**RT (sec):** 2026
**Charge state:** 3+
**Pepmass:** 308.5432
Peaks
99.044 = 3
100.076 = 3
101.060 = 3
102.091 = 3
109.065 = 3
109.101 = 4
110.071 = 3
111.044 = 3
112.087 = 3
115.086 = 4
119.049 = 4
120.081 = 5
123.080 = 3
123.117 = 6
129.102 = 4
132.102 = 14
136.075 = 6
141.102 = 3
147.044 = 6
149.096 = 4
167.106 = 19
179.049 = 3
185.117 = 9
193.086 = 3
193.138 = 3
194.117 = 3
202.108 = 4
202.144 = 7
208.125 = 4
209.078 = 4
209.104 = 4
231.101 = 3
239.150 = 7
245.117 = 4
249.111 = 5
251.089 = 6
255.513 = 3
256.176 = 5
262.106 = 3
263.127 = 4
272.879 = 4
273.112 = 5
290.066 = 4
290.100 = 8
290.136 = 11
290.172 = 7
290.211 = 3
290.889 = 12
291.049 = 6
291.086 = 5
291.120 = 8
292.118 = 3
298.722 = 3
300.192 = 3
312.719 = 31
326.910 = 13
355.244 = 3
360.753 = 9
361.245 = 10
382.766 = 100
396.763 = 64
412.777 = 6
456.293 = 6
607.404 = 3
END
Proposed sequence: VRVLRPAL, 99%
Molecular formula: C42H78N14O9
Mass error: +0.2 ppm
Matched intensity: 31%
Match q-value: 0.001
Residues whose order the peaks leave open: none
Identified fragments: 112.087 (imm R-NH3), 120.081 (b2-NH3++), 132.102 (y1), 239.150 (b2-NH3), 256.176 (b2), 300.192 (y3), 312.719 (b5++), 355.244 (b3), 361.245 (b6++), 396.763 (b7++), 412.777 (y7++), 456.293 (y4), 607.404 (b5-NH3)

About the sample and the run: The specimen is from Homo sapiens. Sample details: strain: LP-1; material: cell line MHC class I immunopeptides; extract: 20% acetonitrile C18 elution. Take into account that no protease digestion was applied to these peptides. The measurements used Q Exactive as the mass spectrometer and HCD for fragmentation.